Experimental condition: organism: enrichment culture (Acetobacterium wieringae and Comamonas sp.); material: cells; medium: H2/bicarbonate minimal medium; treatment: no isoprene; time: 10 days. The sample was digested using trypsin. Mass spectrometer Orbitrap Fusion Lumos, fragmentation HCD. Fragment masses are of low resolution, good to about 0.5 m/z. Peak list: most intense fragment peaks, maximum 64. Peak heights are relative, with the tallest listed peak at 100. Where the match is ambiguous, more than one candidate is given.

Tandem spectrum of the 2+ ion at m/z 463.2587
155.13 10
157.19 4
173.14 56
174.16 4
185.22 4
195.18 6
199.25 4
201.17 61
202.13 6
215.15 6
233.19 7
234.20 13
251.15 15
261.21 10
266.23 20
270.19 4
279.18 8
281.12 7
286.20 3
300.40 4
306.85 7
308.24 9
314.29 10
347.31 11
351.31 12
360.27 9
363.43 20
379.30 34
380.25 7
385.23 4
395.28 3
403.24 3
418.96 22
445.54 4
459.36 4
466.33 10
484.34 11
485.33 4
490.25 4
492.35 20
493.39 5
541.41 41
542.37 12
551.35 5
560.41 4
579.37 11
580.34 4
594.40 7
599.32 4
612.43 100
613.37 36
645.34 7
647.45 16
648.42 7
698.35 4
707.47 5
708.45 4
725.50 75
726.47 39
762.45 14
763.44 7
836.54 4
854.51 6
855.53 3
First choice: AEIAGHISK
Posterior probability: 0.99
PTMs: none
Chemical formula: C40H68N12O13
Monoisotopic mass: 924.5029 Da
Intensity explained: 65%
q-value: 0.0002
Observed mass: 924.503 Da
Order not shown by the fragments: S8-K9
Assignments: y6 612.43; y7 725.50; b2 201.17; a2 173.14; y5 541.41; y7 isotope 726.47; y6 isotope 613.37; y8-H2O++ 418.96; y7++ 363.43; y2 234.20; y5 isotope 542.37; y4 484.34; b6 579.37; y3 347.31; b3 314.29; y4-H2O 466.33; y6-H2O 594.40; y8 854.51; y7-H2O 707.47; a6 551.35; b4 385.23; b6 isotope 580.34; y8-H2O 836.54; y4 isotope 485.33; y8 isotope 855.53; a3 286.20